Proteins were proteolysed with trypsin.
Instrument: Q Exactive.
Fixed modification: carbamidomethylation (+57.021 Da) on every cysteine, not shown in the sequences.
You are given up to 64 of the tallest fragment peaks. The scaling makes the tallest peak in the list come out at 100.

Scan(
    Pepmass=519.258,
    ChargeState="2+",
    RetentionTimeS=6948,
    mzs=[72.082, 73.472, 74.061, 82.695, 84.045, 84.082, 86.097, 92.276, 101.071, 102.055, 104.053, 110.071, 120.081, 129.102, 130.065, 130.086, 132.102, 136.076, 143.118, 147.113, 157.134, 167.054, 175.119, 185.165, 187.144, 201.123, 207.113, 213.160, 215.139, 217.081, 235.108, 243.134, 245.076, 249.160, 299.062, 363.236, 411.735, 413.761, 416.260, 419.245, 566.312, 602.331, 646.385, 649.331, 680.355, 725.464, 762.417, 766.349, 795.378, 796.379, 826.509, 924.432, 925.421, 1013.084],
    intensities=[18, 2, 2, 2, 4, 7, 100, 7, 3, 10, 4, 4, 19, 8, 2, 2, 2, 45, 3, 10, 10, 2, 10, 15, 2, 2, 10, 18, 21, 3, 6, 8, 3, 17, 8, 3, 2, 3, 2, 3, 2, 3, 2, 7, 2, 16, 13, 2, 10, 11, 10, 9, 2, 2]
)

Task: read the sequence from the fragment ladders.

The precursor is at m/z 519.258, its charge is 2+, and its neutral mass is 1036.501 Da.

The y-ion series, read from the C-terminus, with a start of 19.018 (water plus a proton):
y1 175.119: +156.101 = R
y3 419.245: +244.126 = maybe F + P, or L/I + M; order not shown
y4 566.312: +147.067 = F
y5 680.355: +114.043 = N
y6 795.378: +115.023 = D
y7 924.432: +129.054 = E
Last y ion to whole peptide (MH+): 113.08 = L/I

Together the steps give LEDNF{244.126}R, with each open stretch written as its mass. Any L could be I.

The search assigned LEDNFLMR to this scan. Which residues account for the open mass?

The gap of 244.126 is LM, calculated 244.125.
The peptide's calculated mass is 1036.501 Da.

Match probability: 0.99
Fragment assignments:
175.119  y1
419.245  y3
566.312  y4
680.355  y5
795.378  y6
924.432  y7
243.134  b2
215.139  a2
84.045  immonium E-H2O
86.097  immonium L/I
102.055  immonium E
104.053  immonium M
120.081  immonium F